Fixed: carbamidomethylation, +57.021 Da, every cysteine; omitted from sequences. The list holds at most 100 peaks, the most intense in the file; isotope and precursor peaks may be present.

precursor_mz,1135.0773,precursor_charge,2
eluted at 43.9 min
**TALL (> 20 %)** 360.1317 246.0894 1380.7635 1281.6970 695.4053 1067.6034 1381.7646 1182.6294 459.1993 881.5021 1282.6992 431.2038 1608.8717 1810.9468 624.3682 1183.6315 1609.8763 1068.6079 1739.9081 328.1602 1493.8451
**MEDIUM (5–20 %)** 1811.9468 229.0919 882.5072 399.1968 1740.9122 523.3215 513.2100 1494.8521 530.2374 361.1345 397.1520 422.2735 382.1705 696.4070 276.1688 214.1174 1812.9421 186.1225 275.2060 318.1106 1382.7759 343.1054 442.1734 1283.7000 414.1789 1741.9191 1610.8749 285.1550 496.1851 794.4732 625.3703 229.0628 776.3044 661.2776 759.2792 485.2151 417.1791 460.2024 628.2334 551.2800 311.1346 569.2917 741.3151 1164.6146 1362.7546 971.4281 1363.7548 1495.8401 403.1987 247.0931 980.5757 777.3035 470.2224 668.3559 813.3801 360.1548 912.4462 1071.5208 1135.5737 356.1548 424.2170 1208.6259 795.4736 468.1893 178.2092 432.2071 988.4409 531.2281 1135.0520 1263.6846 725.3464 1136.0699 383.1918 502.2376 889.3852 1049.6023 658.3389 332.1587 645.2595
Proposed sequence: MNNVAMDIVVDSVSVATTFKK
How sure: 0.99
Mods: none
Formula: C98H165N25O32S2
Calculated monoisotopic mass: 2268.1494 Da
Error: -4.1 ppm
Intensity explained: 85%
Bonds covered: 18 of 20
Protein match: FeS assembly protein SufB (Fjoh_1184, A5FKQ8)
Species: Flavobacterium johnsoniae
Measured neutral mass: 2268.140 Da
Peaks accounted for:
275.2060  y2 +KK
422.2735  y3 +F
523.3215  y4 +T
624.3682  y5 +T
695.4053  y6 +A
794.4732  y7 +V
881.5021  y8 +S
980.5757  y9 +V
1067.6034  y10 +S
1182.6294  y11 +D
1281.6970  y12 +V
1380.7635  y13 +V
1493.8451  y14 +I
1608.8717  y15 +D
1739.9081  y16 +M
1810.9468  y17 +A
246.0894  b2 +MN
360.1317  b3 +N
459.1993  b4 +V
530.2374  b5 +A
661.2776  b6 +M
776.3044  b7 +D
889.3852  b8 +I
1049.6023  y10-H2O
1164.6146  y11-H2O
1263.6846  y12-H2O
1362.7546  y13-H2O
229.0628  b2-NH3
343.1054  b3-NH3
442.1734  b4-NH3
513.2100  b5-NH3
759.2792  b7-NH3
971.4281  b9-NH3
431.2038  a4
502.2376  a5
186.1225  internal-NV-CO
214.1174  internal-NV
229.0919  internal-NN
276.1688  internal-FK
285.1550  internal-NVA
318.1106  internal-AMD
328.1602  internal-NNV
360.1548  internal-MDI
399.1968  internal-NNVA
417.1791  internal-VAMD
247.0931  b2 iso1
361.1345  b3 iso1
432.2071  a4 iso1
460.2024  b4 iso1
625.3703  y5 iso1
696.4070  y6 iso1
777.3035  b7 iso1
795.4736  y7 iso1
882.5072  y8 iso1
1068.6079  y10 iso1
1183.6315  y11 iso1
1282.6992  y12 iso1
1283.7000  y12 iso2
1363.7548  y13-H2O iso1
1381.7646  y13 iso1
1382.7759  y13 iso2
1494.8521  y14 iso1
1609.8763  y15 iso1
1610.8749  y15 iso2
1740.9122  y16 iso1
1741.9191  y16 iso2
1811.9468  y17 iso1
1812.9421  y17 iso2

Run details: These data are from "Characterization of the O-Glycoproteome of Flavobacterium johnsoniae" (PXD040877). The sample material stems from Flavobacterium johnsoniae UW101. Conditions of this sample: strain: UW101; material: soluble fraction; extract: SDS-PAGE gel bands, trypsin digest. Proteins were proteolysed with trypsin. Instrument: Orbitrap Fusion Lumos.